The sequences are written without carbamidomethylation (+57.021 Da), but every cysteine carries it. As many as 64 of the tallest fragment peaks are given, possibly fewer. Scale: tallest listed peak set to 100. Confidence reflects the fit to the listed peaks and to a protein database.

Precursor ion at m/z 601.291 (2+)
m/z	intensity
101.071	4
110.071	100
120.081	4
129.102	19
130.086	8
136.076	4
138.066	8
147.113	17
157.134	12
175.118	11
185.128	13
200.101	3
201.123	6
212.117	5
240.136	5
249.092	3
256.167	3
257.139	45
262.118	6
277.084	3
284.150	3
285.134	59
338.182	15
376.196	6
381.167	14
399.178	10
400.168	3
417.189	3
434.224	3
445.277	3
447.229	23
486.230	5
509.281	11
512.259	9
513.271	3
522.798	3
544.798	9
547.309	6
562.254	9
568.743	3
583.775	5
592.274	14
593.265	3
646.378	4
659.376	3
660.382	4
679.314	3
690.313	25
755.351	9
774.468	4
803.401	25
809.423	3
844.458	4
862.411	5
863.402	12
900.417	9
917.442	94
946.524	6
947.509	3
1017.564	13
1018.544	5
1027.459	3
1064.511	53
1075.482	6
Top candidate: HFNIQDAGGSR (confident)
Elemental formula: C50H76N18O17 | Theoretical neutral mass: 1200.5636 Da | Explained intensity: 67% | Backbone bonds with an ion: 8 of 10 | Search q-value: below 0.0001
What each peak is: y1 = 175.118, y4 = 376.196, y5 = 447.229, y6 = 562.254, y7 = 690.313, y8 = 803.401, y9 = 917.442, y10 = 1064.511, b2 = 285.134, b3 = 399.178, b4 = 512.259, b6 = 755.351, b10 = 1027.459, y9-NH3 = 900.417, b3-H2O = 381.167, a2 = 257.139, precursor-H2O++ = 592.274, internal FN = 262.118, immonium Q = 101.071, immonium H = 110.071, immonium F = 120.081
Probably mixed in: LAAGDKVIASEK [z=2] - y1 = 147.113, b2 = 185.128, b3 = 256.167, y4 = 434.224, y5 = 547.309, y6 = 646.378, y7 = 774.468, y9 = 946.524

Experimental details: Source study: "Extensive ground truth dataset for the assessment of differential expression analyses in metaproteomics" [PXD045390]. Proteins were subjected to digestion with trypsin. Fragment spectra were generated by HCD and measured on Orbitrap Exploris 480.